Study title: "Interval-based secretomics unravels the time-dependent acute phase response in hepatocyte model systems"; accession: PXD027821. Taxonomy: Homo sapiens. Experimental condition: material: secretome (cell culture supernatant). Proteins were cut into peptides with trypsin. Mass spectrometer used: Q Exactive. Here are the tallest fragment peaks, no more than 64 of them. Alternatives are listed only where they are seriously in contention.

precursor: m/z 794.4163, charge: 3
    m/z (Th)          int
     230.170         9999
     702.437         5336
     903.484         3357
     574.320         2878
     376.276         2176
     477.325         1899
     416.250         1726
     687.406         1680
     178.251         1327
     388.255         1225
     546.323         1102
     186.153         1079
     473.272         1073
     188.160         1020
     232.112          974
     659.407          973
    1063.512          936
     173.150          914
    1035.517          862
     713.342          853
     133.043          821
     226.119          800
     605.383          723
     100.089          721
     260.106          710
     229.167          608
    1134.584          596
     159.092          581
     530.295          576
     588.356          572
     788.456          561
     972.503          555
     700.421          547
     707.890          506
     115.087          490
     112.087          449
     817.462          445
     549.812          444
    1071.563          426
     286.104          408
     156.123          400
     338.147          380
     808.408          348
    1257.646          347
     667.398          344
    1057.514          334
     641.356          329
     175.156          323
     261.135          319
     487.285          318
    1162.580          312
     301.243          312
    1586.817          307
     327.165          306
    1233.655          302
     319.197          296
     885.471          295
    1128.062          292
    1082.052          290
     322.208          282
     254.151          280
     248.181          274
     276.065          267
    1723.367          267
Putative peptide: (tmt)-WGTLTDC(cam)VVM(ox)RDPQTK(tmt) (0.99)
PTMs: a TMT 6/10/11-plex tag on the N-terminus, carbamidomethylation on C7, oxidation on M10 and a TMT 6/10/11-plex tag on K16; Chemical formula: C97[13C]8H171N25[15N]2O31S2; Calculated monoisotopic mass: 2380.2285 Da; Bonds covered: 14 of 15; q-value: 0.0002; Protein: Heterogeneous nuclear ribonucleoprotein A3 (HNRNPA3, P51991); Organism: Homo sapiens; Measured neutral mass: 2380.227 Da
What each peak is: cleaved tag (230.170), y4 (702.437), b6 (903.484), b3 (574.320), y1 (376.276), y2 (477.325), b1 (416.250), b4 (687.406), a1 (388.255), a3 (546.323), b2 (473.272), int(C(cam)V-CO) (232.112), a4 (659.407), b7 (1063.512), a7 (1035.517), imm. C(cam) (133.043), int(PQ) (226.119), y3 (605.383), int(C(cam)V) (260.106), a8 (1134.584), imm. W (159.092), y3-NH3 (588.356), b5 (788.456), imm. R-NH3 (112.087), y5 (817.462), y6++ (487.285), b8 (1162.580), int(PQT) (327.165), b6-H2O (885.471), int(DC(cam)) (276.065)